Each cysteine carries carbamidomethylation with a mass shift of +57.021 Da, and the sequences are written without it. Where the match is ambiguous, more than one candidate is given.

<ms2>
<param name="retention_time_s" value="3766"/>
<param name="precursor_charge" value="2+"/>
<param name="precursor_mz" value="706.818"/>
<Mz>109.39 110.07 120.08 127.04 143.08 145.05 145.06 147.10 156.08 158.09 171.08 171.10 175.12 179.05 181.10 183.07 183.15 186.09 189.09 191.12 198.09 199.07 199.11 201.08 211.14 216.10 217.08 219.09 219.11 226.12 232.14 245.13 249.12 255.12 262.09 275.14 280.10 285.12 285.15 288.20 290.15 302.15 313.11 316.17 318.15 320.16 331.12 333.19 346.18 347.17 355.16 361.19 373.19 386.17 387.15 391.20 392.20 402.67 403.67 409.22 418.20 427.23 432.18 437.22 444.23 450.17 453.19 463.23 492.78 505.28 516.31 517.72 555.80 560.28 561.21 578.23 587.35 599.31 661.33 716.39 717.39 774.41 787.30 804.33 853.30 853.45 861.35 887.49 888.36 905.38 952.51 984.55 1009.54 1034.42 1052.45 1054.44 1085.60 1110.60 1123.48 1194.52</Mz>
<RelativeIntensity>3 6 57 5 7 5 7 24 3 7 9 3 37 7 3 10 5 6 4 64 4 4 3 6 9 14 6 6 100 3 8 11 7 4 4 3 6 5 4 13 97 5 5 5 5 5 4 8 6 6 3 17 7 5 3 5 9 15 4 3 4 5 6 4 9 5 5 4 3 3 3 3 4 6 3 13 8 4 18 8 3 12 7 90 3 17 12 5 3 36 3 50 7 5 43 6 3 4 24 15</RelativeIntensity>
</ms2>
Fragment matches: 175.12 y1; 450.17 y3; 578.23 y4; 804.33 y6; 402.67 y6 2+; 905.38 y7; 453.19 y7 2+; 1052.45 y8; 1194.52 y10; 219.11 b2; 290.15 b3; 361.19 b4; 1123.48 b10; 158.09 y1-NH3; 561.21 y4-NH3; 787.30 y6-NH3; 888.36 y7-NH3; 517.72 y8-H2O 2+; 191.12 a2; 333.19 a4; 143.08 AA internal; 181.10 TP-H2O internal; 199.11 TP internal; 249.12 FT internal; 302.15 AFT-H2O internal; 320.16 AFT internal; 346.18 FTP internal; 355.16 PEQ internal; 391.20 AAFT internal; 437.22 FAAF internal; 120.08 Imm-F
Candidates:
* AFAAFTPEQCDR (99%)
Mods: only the fixed ones
Intensity explained: 59%
Backbone bonds with an ion: 9 of 11
Observed mass: 1411.621 Da

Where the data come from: Source organism: Chlamydomonas reinhardtii. Cleaved with trypsin. The instrument was Q Exactive HF, and the fragmentation method was HCD.